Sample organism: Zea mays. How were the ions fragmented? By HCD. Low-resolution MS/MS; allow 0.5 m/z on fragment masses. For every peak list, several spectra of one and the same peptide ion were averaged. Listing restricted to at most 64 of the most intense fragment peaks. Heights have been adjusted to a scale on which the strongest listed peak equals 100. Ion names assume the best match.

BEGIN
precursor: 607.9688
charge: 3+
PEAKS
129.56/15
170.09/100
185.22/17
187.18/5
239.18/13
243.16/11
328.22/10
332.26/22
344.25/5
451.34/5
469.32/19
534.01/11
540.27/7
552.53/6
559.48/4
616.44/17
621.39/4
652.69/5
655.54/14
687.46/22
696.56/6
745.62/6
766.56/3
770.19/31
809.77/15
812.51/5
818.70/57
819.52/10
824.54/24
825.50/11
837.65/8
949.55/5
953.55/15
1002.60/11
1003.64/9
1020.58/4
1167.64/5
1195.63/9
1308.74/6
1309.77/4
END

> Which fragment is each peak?
332.26 -> y3+ +QGK, 469.32 -> y4+ +H, 616.44 -> y5+ +F, 687.46 -> y6+ +A, 344.25 -> y6++, 824.54 -> y7+ +H, 953.55 -> y8+ +E, 534.01 -> y9++ +L, 1195.63 -> y10+ +E, 1308.74 -> y11+ +L, 770.19 -> y13++ +TE, 818.70 -> y14++ +P, 187.18 -> y2-NH3+, 451.34 -> y4-H2O+, 809.77 -> b13++ or y14-H2O++, 825.50 -> y7+ M+1, 1309.77 -> y11+ M+1

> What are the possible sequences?
WPTELELEHAFHQGK
Confidence: 99%

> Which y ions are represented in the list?
y3, y4, y5, y6, y7, y8, y9, y10, y11, y13 and y14.

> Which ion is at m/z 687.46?
The peak at m/z 687.46 belongs to y6+, i.e. the last 6 residues (AFHQGK), charge 1+.